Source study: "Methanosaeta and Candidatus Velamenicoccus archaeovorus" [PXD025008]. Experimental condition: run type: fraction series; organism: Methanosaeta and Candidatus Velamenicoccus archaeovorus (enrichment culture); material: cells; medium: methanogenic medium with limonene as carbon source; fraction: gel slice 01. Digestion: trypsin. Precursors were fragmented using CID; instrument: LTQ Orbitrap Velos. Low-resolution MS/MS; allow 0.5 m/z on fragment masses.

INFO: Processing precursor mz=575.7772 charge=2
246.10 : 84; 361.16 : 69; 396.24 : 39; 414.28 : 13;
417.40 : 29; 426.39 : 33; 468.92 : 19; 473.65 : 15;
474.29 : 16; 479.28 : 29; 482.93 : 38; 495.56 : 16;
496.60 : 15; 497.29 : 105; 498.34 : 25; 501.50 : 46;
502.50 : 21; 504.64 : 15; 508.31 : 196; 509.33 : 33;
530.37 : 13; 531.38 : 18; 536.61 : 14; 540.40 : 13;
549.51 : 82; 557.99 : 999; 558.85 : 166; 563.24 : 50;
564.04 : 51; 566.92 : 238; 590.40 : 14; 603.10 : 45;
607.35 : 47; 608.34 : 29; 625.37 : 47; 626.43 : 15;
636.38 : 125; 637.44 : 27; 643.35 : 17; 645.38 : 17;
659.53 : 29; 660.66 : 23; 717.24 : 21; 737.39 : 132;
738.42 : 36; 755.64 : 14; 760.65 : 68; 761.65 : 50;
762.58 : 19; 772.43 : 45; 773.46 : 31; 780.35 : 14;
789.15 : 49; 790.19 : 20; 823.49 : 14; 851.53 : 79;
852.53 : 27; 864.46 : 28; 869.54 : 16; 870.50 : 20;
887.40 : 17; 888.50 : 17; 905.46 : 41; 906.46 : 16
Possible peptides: {"EGLNTQFDAR": "very high, 99%"}
Intensity explained: 38%
Bonds covered: 7 of 9
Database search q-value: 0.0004
Fragment ions:
246.10 → y2+
361.16 → y3+
508.31 → y4+
636.38 → y5+
737.39 → y6+
851.53 → y7+
426.39 → y7++
482.93 → y8++
905.46 → b8+
396.24 → b4-H2O+
497.29 → b5-H2O+
625.37 → b6-H2O+
772.43 → b7-H2O+
566.92 → parent-H2O++
509.33 → y4+ M+1
626.43 → b6-H2O+ M+1
637.44 → y5+ M+1
738.42 → y6+ M+1
852.53 → y7+ M+1
906.46 → b8+ M+1